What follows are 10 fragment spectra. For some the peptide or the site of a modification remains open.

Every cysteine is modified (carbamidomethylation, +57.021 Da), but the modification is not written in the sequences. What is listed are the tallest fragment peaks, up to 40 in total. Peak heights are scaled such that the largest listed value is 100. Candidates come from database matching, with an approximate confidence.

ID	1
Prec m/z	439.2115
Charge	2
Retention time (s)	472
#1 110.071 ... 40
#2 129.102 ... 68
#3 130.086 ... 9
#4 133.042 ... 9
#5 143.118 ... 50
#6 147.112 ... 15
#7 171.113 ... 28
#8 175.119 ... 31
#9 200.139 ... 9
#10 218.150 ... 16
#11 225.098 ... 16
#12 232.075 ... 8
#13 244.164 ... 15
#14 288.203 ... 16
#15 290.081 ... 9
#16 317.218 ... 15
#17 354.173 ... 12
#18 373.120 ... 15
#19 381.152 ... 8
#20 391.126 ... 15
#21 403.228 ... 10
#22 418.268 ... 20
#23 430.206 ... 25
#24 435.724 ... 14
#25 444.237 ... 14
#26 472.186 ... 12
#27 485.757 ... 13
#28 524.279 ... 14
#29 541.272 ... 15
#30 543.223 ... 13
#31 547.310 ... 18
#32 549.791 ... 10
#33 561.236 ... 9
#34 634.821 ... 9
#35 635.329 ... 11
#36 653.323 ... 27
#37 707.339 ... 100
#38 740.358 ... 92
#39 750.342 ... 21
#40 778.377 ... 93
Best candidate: HSETFTR
How sure: 65%
Fragment ions:
175.119 y1+
524.279 y4+
653.323 y5+
740.358 y6+
225.098 b2+
430.206 parent-H2O++
110.071 H immonium

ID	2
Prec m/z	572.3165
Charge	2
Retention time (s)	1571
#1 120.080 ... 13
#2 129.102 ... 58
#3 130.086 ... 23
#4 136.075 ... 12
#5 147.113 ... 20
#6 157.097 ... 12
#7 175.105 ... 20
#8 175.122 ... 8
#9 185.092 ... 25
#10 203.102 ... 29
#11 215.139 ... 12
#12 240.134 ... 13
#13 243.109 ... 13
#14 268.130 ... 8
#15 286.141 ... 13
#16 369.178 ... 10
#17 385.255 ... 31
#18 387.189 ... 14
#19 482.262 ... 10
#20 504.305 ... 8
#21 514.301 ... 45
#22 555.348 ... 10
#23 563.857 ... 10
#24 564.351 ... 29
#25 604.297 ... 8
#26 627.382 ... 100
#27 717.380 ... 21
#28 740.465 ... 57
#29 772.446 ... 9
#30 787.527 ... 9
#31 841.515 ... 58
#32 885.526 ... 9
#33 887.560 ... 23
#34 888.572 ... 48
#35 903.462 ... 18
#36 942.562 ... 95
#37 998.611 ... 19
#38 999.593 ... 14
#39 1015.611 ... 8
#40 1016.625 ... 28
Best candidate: no peptide assigned

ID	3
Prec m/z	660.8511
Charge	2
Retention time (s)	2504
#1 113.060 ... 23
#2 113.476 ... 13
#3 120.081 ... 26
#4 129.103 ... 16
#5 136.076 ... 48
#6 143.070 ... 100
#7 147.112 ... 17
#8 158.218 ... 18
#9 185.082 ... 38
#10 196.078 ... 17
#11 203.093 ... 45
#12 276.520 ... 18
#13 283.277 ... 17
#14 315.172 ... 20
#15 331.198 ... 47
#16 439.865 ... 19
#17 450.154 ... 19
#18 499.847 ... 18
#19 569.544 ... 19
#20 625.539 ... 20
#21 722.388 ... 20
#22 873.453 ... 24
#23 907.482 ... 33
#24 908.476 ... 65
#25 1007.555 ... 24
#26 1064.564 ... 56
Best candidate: GSIGVWNYISPK
How sure: 60%
Fragment ions:
147.112 y1+
331.198 y3+
907.482 y7+
315.172 b4+
129.103 y1-H2O+
136.076 Y immonium

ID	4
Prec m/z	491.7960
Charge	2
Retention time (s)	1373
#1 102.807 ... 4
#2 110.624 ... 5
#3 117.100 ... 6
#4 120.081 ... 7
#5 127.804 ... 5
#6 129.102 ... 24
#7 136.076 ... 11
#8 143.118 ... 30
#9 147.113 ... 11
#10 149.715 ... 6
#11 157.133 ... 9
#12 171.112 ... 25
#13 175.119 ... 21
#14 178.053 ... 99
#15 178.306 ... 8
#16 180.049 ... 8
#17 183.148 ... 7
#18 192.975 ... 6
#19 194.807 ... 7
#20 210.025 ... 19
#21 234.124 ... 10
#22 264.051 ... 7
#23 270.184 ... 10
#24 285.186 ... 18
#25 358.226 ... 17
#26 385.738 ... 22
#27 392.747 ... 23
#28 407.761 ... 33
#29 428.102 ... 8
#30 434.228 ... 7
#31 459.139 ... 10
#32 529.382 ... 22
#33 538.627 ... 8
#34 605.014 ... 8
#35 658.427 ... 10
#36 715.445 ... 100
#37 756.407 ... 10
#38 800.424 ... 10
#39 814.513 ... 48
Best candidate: unassigned

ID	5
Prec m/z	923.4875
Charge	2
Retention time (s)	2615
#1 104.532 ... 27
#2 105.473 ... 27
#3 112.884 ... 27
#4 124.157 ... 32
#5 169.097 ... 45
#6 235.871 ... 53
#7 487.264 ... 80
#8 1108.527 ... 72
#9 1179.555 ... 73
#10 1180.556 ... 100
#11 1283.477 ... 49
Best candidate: IAALNALAACNYLPQSR
How sure: 60%
Fragment ions:
487.264 y4+
1108.527 y9+
1179.555 y10+
1180.556 y10+ iso1

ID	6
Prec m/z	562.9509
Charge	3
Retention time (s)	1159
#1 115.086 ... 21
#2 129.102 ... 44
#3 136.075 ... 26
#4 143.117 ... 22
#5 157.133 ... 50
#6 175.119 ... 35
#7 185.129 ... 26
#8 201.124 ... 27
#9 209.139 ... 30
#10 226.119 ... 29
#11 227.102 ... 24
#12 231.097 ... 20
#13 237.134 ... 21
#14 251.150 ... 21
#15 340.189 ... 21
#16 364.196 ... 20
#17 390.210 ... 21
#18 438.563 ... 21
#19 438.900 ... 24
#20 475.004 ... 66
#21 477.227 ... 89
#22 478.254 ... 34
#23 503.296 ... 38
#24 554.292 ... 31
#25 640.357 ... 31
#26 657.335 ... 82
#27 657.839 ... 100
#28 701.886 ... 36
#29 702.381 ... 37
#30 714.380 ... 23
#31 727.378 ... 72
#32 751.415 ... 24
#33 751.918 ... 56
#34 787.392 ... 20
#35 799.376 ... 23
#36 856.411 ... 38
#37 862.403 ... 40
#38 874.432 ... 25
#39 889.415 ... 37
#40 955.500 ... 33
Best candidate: unidentified

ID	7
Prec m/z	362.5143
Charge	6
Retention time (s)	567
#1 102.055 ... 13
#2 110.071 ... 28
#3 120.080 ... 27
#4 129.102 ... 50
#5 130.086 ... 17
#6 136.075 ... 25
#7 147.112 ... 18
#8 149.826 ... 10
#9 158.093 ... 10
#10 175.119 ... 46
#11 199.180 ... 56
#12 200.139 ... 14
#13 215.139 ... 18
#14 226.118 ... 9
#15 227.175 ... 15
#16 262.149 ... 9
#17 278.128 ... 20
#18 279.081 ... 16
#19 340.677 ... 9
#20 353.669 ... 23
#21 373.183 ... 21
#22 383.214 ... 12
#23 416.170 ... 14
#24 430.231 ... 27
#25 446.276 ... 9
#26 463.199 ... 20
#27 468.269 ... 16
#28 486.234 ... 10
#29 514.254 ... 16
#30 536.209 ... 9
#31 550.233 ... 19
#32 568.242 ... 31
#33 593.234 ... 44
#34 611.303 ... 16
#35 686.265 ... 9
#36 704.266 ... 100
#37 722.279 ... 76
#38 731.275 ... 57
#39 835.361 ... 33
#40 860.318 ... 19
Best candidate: none found

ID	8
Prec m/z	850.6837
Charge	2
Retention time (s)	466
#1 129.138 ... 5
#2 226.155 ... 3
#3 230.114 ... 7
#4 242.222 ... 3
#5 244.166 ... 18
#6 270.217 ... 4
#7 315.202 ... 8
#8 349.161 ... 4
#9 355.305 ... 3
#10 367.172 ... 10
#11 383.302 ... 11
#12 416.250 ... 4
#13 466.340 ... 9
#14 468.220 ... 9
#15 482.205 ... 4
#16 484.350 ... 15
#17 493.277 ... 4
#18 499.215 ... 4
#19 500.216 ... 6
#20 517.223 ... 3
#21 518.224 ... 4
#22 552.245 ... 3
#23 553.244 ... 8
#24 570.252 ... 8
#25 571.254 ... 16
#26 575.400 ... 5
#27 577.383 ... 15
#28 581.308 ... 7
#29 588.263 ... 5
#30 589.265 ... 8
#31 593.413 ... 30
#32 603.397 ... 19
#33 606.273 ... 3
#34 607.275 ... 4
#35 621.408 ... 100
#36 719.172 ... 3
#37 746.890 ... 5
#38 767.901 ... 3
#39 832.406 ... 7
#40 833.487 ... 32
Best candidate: unassigned

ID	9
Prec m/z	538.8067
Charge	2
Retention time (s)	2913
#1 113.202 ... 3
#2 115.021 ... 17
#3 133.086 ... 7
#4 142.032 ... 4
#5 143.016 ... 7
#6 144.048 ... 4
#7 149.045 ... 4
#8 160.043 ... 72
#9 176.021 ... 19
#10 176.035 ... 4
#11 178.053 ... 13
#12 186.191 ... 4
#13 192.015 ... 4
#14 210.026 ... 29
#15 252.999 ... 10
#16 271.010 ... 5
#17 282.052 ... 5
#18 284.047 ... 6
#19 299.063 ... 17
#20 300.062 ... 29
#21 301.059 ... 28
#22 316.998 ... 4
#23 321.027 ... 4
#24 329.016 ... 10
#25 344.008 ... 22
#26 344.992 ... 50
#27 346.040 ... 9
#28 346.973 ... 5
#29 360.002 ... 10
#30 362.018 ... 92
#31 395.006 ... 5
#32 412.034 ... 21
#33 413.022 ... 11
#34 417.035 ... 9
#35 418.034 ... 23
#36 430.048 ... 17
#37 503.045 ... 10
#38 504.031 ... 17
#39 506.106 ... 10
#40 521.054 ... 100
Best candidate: unassigned

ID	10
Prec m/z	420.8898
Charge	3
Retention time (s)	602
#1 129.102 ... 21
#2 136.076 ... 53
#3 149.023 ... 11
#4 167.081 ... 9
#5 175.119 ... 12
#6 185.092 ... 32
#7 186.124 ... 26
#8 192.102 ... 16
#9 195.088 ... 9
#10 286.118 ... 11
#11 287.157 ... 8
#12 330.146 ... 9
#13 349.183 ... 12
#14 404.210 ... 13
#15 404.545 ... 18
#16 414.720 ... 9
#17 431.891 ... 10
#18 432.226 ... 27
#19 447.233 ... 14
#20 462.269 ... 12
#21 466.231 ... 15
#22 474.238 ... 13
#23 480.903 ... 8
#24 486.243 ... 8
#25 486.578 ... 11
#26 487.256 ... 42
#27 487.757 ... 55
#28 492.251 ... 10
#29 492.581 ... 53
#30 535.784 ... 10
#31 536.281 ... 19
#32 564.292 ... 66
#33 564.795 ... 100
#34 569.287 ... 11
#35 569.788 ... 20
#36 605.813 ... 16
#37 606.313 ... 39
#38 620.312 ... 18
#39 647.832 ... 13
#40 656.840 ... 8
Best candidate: unidentified

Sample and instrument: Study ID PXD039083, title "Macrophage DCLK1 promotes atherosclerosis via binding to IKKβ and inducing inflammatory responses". Sample: Homo sapiens. The study asks how macrophage DCLK1 promotes atherosclerosis. Proteins binding DCLK1 were identified by anti-Flag co-immunoprecipitation from 293T cells transfected with Flag-DCLK1, with IgG as negative control, followed by LC-MS/MS. Sample conditions: strain: HEK293T; material: cell lysate immunoprecipitate; genotype: Flag-DCLK1 overexpression; extract: co-immunoprecipitation. The proteins had been digested by trypsin. Fragmentation by HCD; spectra measured on Q Exactive Plus.